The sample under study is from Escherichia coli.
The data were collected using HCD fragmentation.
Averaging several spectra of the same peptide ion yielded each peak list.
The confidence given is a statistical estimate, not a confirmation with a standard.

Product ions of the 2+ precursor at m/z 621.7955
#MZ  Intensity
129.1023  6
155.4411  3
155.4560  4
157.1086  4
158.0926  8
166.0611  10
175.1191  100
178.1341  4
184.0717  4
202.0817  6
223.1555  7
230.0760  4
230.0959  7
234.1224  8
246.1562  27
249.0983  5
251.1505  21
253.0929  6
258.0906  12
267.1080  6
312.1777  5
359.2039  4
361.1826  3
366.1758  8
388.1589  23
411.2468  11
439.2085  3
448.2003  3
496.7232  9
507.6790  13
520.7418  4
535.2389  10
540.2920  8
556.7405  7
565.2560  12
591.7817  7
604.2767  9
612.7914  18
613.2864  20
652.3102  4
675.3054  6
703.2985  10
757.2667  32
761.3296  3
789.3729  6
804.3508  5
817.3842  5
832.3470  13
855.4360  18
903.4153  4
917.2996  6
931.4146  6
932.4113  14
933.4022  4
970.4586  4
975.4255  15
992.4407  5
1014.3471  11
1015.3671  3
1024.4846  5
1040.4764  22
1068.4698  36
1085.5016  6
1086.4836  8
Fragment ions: 157.1086: y1-18, 158.0926: y1-17, 175.1191: y1, 223.1555: a2, 251.1505: b2, 312.1777: y2, 366.1758: int. EVH, 388.1589: b3, 411.2468: y3, 496.7232: y8(2+), 540.2920: y4, 556.7405: y9-17(2+), 565.2560: y9(2+), 612.7914: parent-18(2+), 613.2864: parent-17(2+), 652.3102: y5-17, 675.3054: a6, 703.2985: b6, 804.3508: a7, 832.3470: b7, 855.4360: y7, 903.4153: a8, 931.4146: b8, 975.4255: y8-17, 992.4407: y8, 1040.4764: a9, 1068.4698: b9
Sequence: LHDVSEEVHR + a sodium ion in place of a proton (+21.982 Da) (site open)
Probability: 0.99
From protein: RNA polymerase sigma factor RpoD (rpoD, P00579)